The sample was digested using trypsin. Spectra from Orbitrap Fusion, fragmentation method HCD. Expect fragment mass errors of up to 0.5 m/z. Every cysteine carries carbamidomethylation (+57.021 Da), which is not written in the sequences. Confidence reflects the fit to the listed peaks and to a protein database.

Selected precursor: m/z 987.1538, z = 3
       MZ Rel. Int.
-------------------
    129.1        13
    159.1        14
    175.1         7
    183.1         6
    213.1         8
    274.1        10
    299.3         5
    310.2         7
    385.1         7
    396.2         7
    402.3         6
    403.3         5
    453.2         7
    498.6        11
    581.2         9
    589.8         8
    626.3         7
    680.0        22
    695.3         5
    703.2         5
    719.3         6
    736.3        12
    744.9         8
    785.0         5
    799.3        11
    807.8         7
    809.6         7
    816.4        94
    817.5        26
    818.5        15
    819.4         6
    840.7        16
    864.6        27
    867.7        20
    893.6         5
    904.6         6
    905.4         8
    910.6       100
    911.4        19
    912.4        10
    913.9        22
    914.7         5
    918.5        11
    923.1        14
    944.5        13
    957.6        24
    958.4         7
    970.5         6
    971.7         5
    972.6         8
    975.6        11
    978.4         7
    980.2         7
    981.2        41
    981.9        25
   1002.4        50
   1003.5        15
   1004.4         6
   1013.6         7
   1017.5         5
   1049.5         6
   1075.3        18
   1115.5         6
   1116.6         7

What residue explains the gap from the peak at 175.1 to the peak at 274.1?
A residue mass of 99.1, that of valine (V), matches the observed gap of 99.0.

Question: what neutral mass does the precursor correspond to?
Computed: 2958.440 Da. Method: (m/z − 1.00728) × 3.

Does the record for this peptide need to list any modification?
No, there is none to report.

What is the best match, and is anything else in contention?
ETPIGQGKDGQDVYLKDIWPSNDEVR
Match confidence: very strong, 99%
Also possible: -

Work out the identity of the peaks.
910.6 = y(24) 3+, 816.4 = y(7), 1002.4 = y(8), 981.2 = prec-H2O 3+, 817.5 = y(7) M+1, 680.0 = y(11) 2+, 913.9 = b(17)-H2O 2+, 867.7 = y(14) 2+, 1075.3 = y(18) 2+, 840.7 = y(22) 3+, 1003.5 = y(8) M+1, 923.1 = b(17) 2+, 159.1 = imm(W), 944.5 = y(25) 3+, 799.3 = y(7)-NH3, 274.1 = y(2), 213.1 = b(2)-H2O, 744.9 = b(14) 2+, 310.2 = b(3)-H2O, 626.3 = b(6), 175.1 = y(1), 719.3 = y(6), 1115.5 = y(9), 970.5 = b(18)-H2O 2+, 1017.5 = y(17) 2+

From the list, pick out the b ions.
b6, b14 and b17.

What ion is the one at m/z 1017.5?
mz=1017.5; ion=y(17) 2+; description=the last 17 residues (GQDVYLKDIWPSNDEVR), charge 2+

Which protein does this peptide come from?
Aconitate hydratase (NS258_01690, A0A147JCH4, Sphingomonas sanguinis), residues 575 to 600 (shared; other genes: 1).

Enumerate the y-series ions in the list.
y1, y2, y6, y7, y8, y9, y11, y14, y17, y18, y22, y24 and y25.